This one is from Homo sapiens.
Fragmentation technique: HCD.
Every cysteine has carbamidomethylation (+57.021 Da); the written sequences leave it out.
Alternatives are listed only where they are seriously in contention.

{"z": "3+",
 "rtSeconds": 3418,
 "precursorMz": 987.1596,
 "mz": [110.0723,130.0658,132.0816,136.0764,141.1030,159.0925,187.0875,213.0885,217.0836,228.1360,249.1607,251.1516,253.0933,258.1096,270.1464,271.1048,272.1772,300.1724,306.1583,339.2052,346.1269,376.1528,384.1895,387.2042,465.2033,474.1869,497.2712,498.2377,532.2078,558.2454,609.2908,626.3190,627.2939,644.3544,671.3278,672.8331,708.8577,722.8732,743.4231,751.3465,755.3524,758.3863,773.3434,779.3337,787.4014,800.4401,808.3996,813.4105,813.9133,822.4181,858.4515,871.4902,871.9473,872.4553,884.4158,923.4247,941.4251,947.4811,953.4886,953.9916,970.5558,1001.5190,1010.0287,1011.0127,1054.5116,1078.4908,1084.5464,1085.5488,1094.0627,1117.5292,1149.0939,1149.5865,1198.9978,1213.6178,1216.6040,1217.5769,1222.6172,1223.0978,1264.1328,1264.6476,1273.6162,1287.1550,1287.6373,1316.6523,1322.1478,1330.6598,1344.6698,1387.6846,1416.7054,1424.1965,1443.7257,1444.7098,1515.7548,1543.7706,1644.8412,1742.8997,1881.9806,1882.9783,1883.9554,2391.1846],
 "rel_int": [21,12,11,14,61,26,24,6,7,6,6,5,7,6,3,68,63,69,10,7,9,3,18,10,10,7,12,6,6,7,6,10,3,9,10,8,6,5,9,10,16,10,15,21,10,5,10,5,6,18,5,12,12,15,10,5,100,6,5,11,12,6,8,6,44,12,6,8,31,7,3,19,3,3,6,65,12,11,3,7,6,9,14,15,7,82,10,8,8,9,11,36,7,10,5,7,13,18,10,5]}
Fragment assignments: y2 +HD 271.1048, y3 +L 384.1895, y4 +L 497.2712, y5 +E 626.3190, y6 +E 755.3524, y7 +E 884.4158, y9 +LG 1054.5116, y10 +Y 1217.5769, y10++ 609.2908, y11 +V 1316.6523, y12 +A 1387.6846, y13 +G 1444.7098, y14 +V 1543.7706, y17 +PLQ 1881.9806, y20++ +PAH 1094.0627, y22++ +EQ 1222.6172, y23++ +E 1287.1550, y24++ +S 1330.6598, b2 +LW 300.1724, b3 +S 387.2042, b6 +EEQ 773.3434, b8 +PA 941.4251, b9 +H 1078.4908, b12 +PLQ 1416.7054, b12++ 708.8577, b13 +V 1515.7548, b13++ 758.3863, b15++ +GA 822.4181, b16 +V 1742.8997, b16++ 871.9473, b17++ +Y 953.4886, b18++ +L 1010.0287, y2-H2O 253.0933, y20-NH3++ 1085.5488, y21-H2O++ 1149.0939, y21-NH3++ 1149.5865, y22-H2O++ 1213.6178, y24-NH3++ 1322.1478, b4-H2O 498.2377, b8-H2O 923.4247, b15-H2O++ 813.4105, b15-NH3++ 813.9133, b18-NH3++ 1001.5190, b22-H2O++ 1223.0978, a2 272.1772, internal-SE 217.0836, internal-QV 228.1360, internal-LH 251.1516, internal-EQ 258.1096, internal-PAH 306.1583, internal-PLQ 339.2052, internal-SEE 346.1269, internal-SEEQ 474.1869, internal-WSEE 532.2078, internal-PAHPLQ 644.3544, imm(H) 110.0723, imm(Y) 136.0764, imm(W) 159.0925, b16++ 13C 872.4553, b17++ 13C 953.9916, y17 13C 1882.9783
Proposed peptide: LWSEEQPAHPLQVGAVYLGEEELLHD
Confidence: 99%
Mods: none; Calculated mass: 2958.4400 Da; Precursor error: +5.7 ppm; Explained intensity: 74%; Backbone bonds with an ion: 19 of 25; Neutral mass: 2958.457 Da; Residues the ladder does not order: L1-W2, E5-Q6, P7-A8, P10-Q12, H25-D26